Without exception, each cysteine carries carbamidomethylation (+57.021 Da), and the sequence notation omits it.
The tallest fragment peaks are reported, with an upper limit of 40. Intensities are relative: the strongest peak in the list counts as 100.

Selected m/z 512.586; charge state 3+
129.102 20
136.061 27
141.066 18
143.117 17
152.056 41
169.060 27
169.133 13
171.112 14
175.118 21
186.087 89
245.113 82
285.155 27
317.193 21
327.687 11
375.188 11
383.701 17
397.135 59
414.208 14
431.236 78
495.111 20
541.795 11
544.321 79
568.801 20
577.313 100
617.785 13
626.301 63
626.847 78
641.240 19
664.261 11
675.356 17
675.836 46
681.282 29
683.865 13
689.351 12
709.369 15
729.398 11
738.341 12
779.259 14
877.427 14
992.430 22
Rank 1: ANVARS[Phospho]QGQINAAR
Posterior probability: 99%
PTMs: phosphorylation on S6
Elemental formula: C58H103N24O23P
Calculated monoisotopic mass: 1534.7366 Da
Bond coverage: 7 of 13
Neutral mass: 1534.736 Da
Order not fixed by the main ion series: A1-N2, A4-Q7, G8-Q9
Fragment annotation: 143.12 int(VA-CO); 169.06 b2-NH3; 171.11 int(VA); 175.12 y1; 186.09 b2; 285.16 b3; 317.19 y3; 383.70 b8-H3PO4++; 414.21 y4-NH3; 431.24 y4; 541.80 y10-H3PO4++; 544.32 y5; 577.31 y11-H3PO4++; 617.79 y11-NH3++; 626.30 y11++; 626.85 y12-H3PO4++; 675.84 y12++; 683.87 y13-H3PO4++; 709.37 b7-H3PO4; 729.40 y7; 992.43 b9

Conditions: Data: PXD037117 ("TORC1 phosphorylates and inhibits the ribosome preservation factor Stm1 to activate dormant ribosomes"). The study covers Saccharomyces cerevisiae and Homo sapiens. Sample conditions: extract: phosphopeptides (Fe(III)-IMAC enrichment). Tandem mass spectra were obtained on Orbitrap Fusion Lumos.